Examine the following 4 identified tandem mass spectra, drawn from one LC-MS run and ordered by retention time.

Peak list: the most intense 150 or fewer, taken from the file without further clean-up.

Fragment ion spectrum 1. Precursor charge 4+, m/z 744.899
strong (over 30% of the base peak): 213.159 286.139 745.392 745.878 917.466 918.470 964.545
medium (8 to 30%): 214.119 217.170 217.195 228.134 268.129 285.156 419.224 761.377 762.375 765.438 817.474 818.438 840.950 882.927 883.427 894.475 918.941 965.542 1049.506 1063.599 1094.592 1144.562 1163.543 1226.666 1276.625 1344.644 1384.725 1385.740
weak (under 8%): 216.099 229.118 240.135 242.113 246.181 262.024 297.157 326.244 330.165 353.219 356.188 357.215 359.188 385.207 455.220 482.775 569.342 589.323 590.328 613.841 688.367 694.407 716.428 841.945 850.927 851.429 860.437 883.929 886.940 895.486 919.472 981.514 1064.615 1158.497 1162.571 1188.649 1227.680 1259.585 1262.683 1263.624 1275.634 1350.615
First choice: TTTVEAPNRVNLPAQGTYVFTNKVEVK [highly likely]
Peak assignments: 246.181 y2 | 716.428 y6 | 817.474 y7 | 964.545 y8 | 482.775 y8^2 | 1063.599 y9 | 1226.666 y10 | 613.841 y10^2 | 840.950 y15^2 | 357.215 y3-H2O | 286.139 b3-H2O | 385.207 b4-H2O | 688.367 b13-H2O^2 | 297.157 int. PAQ | 330.165 int. TVE | 455.220 int. PAQGT | 965.542 y8 M+1 | 1227.680 y10 M+1
Likely also present: IVLNMGVGDAVSNAK, 2+, precursor 744.40. Ions: 213.159 b2 | 326.244 b3 | 419.224 y4 | 761.377 y8 | 917.466 y10 | 1275.634 y13

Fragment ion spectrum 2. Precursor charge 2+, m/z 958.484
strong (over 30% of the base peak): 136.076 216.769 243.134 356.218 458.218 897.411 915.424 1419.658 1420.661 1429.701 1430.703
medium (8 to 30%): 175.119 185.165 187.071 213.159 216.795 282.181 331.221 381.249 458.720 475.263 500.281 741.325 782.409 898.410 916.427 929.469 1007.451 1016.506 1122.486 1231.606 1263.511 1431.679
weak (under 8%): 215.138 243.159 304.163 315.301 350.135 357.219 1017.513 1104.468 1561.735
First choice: IEIMPTSQSFGPQPVER [almost certain]
Peak assignments: 175.119 y1 | 304.163 y2 | 500.281 y4 | 782.409 y7 | 929.469 y8 | 1016.506 y9 | 1231.606 y11 | 1429.701 y13 | 243.134 b2 | 356.218 b3 | 215.138 a2 | 357.219 b3 M+1 | 1017.513 y9 M+1 | 1430.703 y13 M+1
Likely also present: VISVVPSIDTGVC(+57.02)DAQTR, 2+, precursor 958.99. Ions: 213.159 b2 | 475.263 y4 | 1007.451 y9 | 1122.486 y10 | 1419.658 y13

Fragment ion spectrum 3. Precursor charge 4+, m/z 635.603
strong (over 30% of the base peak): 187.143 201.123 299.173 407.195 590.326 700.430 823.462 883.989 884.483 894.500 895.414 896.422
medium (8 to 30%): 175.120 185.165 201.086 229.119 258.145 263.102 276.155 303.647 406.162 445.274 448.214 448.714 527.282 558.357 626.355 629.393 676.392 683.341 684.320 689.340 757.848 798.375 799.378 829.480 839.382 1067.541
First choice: LGQEVVFPGVTRGEQLEAAINALK [highly likely]
Peak assignments: 445.274 y4 | 558.357 y5 | 629.393 y6 | 700.430 y7 | 829.480 y8 | 883.989 y17^2 | 299.173 b3 | 527.282 b5 | 626.355 b6 | 258.145 int. GVT | 884.483 y17^2 M+1

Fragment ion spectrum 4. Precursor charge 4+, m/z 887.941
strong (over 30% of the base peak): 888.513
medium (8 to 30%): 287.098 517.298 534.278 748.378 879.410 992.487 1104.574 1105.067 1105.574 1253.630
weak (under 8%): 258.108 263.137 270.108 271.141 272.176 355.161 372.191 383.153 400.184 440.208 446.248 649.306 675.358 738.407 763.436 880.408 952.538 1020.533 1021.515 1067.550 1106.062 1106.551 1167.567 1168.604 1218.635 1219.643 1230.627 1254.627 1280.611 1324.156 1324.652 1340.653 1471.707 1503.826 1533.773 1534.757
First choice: GNDIYVIQSTSYPVNNHLWELLIMVDAC(+57.02)KR [highly likely]
Peak assignments: 534.278 y4 | 649.306 y5 | 748.378 y6 | 879.410 y7 | 440.208 y7^2 | 992.487 y8 | 1105.574 y9 | 1533.773 y12 | 1104.574 y18^2 | 287.098 b3 | 400.184 b4 | 383.153 b4-NH3 | 1534.757 b27-H2O^2 | 263.137 int. YV | 880.408 y7 M+1 | 1105.067 y18^2 M+1

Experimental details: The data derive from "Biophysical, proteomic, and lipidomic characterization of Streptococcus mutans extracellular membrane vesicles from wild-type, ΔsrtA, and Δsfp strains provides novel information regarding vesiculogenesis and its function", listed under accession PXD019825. Source species: Streptococcus mutans serotype C. Sample details: material: cytoplasmic membrane; medium: Terleckyj defined medium; genotype: srtA deletion. Cleaved with trypsin. The spectra were recorded on Q Exactive HF.